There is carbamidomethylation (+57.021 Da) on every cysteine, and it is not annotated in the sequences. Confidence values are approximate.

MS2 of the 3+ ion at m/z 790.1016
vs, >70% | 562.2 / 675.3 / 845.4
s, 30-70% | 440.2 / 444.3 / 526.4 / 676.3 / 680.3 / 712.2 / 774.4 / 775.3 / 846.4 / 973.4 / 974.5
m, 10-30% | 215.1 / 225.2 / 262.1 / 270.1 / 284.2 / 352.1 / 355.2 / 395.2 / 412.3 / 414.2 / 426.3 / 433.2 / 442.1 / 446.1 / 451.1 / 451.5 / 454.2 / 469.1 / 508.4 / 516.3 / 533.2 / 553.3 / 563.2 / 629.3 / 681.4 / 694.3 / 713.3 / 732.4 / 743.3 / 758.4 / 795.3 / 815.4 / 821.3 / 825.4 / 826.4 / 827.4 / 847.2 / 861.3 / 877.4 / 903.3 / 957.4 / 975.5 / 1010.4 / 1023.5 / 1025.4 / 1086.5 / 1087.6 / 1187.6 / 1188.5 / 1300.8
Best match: VGLLGLPMASELTLQAVLENGSR (firm, 99%)
Calculated mass: 2367.2832 Da; Precursor mass error: -0.1 ppm; Intensity explained: 43%; Source protein: Sulfotransferase (Tery_1487, Q115P9); Order not fixed by the main ion series: V1-L3, L4-G5, P7-E11, N20-G21, S22-R23
What each peak is:
| m/z | ion |
|---|---|
| 262.1 | y2 |
| 270.1 | b3 |
| 355.2 | a4 |
| 412.3 | a5 |
| 433.2 | y4 |
| 440.2 | b5 |
| 553.3 | b6 |
| 562.2 | y5 |
| 563.2 | y5 13C |
| 675.3 | y6 |
| 676.3 | y6 13C |
| 774.4 | y7 |
| 827.4 | y8-H2O |
| 845.4 | y8 |
| 846.4 | y8 13C |
| 973.4 | y9 |
| 1086.5 | y10 |
| 1187.6 | y11 |
| 1188.5 | y11 13C |
| 1300.8 | y12 |

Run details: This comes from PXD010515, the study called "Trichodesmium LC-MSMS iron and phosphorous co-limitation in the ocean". Sample species: Trichodesmium erythraeum IMS101. Conditions of this sample: strain: IMS101. Proteins were cut into peptides with trypsin. Mass spectrometer used: Orbitrap Fusion. Fragment m/z values are accurate only to about 0.5.